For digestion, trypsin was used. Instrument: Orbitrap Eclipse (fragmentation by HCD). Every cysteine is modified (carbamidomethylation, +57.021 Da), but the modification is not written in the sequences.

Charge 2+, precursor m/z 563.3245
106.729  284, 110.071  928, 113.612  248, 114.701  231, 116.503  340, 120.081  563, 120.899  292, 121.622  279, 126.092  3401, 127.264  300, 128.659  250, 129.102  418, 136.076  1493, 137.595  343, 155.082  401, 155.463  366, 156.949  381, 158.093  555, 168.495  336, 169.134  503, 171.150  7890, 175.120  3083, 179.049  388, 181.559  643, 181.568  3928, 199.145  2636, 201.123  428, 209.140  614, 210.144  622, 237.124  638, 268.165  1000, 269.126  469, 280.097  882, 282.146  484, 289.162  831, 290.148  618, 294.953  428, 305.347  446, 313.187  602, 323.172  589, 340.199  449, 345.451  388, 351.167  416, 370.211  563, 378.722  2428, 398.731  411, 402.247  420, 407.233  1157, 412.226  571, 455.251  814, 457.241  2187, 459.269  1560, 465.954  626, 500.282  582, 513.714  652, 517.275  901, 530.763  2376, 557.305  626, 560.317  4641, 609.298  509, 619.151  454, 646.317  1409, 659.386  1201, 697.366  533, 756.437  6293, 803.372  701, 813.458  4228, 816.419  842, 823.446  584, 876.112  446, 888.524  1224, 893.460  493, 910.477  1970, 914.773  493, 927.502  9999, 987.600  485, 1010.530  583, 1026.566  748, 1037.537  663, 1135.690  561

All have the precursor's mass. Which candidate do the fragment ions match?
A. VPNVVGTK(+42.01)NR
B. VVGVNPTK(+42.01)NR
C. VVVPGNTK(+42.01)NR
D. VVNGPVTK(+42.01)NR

Option D. b and y ions matched to peaks: 5 for A, 7 for B, 7 for C and 14 for D.

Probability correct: 0.99
Identified fragments:
m/z 175.120: y1
m/z 289.162: y2
m/z 459.269: y3
m/z 560.317: y4
m/z 659.386: y5
m/z 756.437: y6
m/z 378.722: y6 2+
m/z 813.458: y7
m/z 407.233: y7 2+
m/z 927.502: y8
m/z 1026.566: y9
m/z 199.145: b2
m/z 313.187: b3
m/z 370.211: b4
m/z 158.093: y1-NH3
m/z 910.477: y8-NH3
m/z 455.251: y8-H2O 2+
m/z 171.150: a2
m/z 155.082: int(GP)
m/z 201.123: int(VT)
m/z 269.126: int(NGP)
m/z 126.092: Imm-K(ac)-NH3